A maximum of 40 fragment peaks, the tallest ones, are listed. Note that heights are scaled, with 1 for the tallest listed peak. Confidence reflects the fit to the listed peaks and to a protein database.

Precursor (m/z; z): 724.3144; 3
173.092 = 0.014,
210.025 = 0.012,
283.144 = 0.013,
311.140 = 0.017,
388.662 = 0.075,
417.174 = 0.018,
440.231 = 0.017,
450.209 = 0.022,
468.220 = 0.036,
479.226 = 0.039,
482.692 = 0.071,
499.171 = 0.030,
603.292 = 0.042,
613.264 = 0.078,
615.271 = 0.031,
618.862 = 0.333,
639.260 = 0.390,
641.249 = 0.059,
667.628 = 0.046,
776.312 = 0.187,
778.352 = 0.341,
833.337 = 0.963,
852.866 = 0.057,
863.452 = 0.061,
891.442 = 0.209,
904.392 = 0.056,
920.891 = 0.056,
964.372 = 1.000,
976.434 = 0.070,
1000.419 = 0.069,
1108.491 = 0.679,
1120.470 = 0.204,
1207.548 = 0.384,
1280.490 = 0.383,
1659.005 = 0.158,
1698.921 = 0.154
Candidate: TAGTHYFIC[Carbamidomethyl]GVMGHC[Carbamidomethyl]SGGMK
Est. probability: 0.99
Modified residues: carbamidomethylation on C9 and carbamidomethylation on C15 | Molecular formula: C91H139N27O27S4 | Bonds covered: 12 of 19 | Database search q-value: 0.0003 | Measured neutral mass: 2169.921 Da
Marked peaks: 173.092 b2 | 283.144 YF-CO internal | 311.140 YF internal | 388.662 y7++ | 417.174 y8++ | 450.209 b5-H2O | 468.220 b5 | 479.226 y5 | 482.692 y9++ | 613.264 b6-H2O | 639.260 y6 | 776.312 y7 | 778.352 b7 | 833.337 y8 | 891.442 b8 | 920.891 y16++ | 964.372 y9 | 1108.491 b10 | 1120.470 y11 | 1207.548 b11 | 1280.490 y12

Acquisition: Enzyme used for proteolysis: trypsin. The mass spectrometer used for acquisition was Q Exactive.